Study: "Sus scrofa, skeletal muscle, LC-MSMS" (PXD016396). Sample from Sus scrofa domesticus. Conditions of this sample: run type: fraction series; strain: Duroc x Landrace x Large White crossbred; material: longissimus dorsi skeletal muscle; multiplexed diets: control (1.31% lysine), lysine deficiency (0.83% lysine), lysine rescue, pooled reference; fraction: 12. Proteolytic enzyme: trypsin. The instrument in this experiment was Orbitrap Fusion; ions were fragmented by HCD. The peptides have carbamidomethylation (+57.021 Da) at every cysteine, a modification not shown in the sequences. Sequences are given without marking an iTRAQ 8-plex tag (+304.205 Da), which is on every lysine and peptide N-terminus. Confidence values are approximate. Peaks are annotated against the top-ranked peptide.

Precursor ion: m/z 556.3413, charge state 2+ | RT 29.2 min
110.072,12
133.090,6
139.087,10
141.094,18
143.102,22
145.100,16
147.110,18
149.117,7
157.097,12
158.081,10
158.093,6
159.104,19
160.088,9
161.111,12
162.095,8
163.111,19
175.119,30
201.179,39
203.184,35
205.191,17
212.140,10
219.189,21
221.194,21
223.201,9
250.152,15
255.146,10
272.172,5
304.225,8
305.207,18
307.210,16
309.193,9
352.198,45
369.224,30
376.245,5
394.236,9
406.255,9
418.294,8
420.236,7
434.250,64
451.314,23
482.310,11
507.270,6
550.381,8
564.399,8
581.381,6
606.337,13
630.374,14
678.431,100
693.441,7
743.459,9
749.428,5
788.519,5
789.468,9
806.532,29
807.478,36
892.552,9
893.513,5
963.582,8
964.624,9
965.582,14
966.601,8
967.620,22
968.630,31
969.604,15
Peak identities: 175.119 y1, 272.172 y2, 369.224 y3, 482.310 y4, 581.381 y5, 678.431 y6, 434.250 b1, 630.374 b3, 743.459 b4, 158.093 y1-NH3, 255.146 y2-NH3, 352.198 y3-NH3, 406.255 a1
Sequence: EPVLPPR - almost certain
Modifications: only the fixed ones; Formula: C44[13C]7H86N13[15N]O13; Theoretical neutral mass: 1110.6704 Da; Explained intensity: 32%; Bonds covered: 6 of 6; Observed mass: 1110.668 Da